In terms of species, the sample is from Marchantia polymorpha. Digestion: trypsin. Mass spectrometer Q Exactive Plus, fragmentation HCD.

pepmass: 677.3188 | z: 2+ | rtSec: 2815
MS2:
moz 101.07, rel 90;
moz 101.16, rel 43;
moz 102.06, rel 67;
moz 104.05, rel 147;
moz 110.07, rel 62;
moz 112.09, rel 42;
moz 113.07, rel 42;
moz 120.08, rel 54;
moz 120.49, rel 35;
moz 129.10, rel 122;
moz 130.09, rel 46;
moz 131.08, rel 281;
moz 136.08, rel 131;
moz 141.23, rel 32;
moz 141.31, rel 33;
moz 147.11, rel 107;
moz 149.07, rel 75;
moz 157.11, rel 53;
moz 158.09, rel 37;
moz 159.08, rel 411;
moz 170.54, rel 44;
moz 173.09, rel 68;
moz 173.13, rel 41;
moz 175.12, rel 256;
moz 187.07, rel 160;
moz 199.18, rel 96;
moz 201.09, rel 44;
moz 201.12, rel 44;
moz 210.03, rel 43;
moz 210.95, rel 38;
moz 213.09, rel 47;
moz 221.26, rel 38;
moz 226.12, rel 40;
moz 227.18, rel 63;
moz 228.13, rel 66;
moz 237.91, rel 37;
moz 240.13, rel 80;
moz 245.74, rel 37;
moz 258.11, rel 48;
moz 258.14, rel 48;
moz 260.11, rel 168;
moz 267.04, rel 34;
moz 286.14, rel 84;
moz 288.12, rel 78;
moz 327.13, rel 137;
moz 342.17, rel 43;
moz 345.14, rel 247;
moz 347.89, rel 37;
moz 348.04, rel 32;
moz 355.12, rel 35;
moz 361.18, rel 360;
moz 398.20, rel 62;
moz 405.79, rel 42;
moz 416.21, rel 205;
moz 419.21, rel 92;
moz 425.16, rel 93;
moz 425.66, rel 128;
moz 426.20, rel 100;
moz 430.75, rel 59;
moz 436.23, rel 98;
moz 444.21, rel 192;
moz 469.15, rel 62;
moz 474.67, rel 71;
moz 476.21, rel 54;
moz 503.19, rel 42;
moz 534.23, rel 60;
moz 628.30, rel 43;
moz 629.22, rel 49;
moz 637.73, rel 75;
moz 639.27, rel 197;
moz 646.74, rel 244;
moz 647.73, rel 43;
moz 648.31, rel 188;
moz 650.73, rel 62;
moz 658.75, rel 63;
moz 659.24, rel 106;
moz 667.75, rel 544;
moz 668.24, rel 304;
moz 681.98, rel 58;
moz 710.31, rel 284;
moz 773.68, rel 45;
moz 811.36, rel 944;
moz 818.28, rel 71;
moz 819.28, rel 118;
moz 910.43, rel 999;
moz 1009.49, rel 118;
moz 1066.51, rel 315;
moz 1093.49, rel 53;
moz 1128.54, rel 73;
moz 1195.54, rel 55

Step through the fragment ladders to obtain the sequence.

The precursor has m/z 677.3188 and charge 2+, which gives a neutral mass of 1352.623 Da.

y fragments, read from the C-terminus, starting with one water and one proton (19.018):
y1 175.12: +156.10 = R
y ion 361.18: +186.06 = a gap that may be W, or A + D, or E + G (this step gives no order)
y ion 476.21: +115.03 = D
y ion 639.27: +163.06 = Y
y ion 710.31: +71.04 = A
y ion 811.36: +101.05 = T
y ion 910.43: +99.07 = V
y ion 1009.49: +99.06 = V
y ion 1066.51: +57.02 = G
End of the y ladder to MH+: 287.12 = a gap that may be T + W (this step gives no order)

b series, read from the N-terminus, starting from a proton (1.007):
b2 159.08: +158.07 = a gap that may be A + S, or G + T (this step gives no order)
b3 288.12: +129.04 = E
b4 345.14: +57.02 = G
b5 444.21: +99.07 = V

The steps fix <gap 158.07>EGVVTAYD<gap 186.06>R, where a mass stands for residues that they leave open.

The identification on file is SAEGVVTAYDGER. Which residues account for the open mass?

SA accounts for the 158.07 gap (calc. 158.069).
GE accounts for the 186.06 gap (calc. 186.064).
The peptide's calculated mass is 1352.621 Da.

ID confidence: secure, 99%
Fragment assignments: imm. E (102.06), imm. R-NH3 (112.09), a2 (131.08), imm. Y (136.08), y1-H2O (157.11), y1-NH3 (158.09), b2 (159.08), internal-TA (173.09), internal-VT-CO (173.13), y1 (175.12), internal-EG (187.07), internal-AE (201.09), internal-VT (201.12), internal-AEG (258.11), internal-EGV (286.14), b3 (288.12), b4-H2O (327.13), b4 (345.14), y3 (361.18), a5 (416.21), b5-H2O (426.20), b5 (444.21), y4 (476.21), y5 (639.27), y6 (710.31), y7 (811.36), y8 (910.43), y9 (1009.49), y10 (1066.51)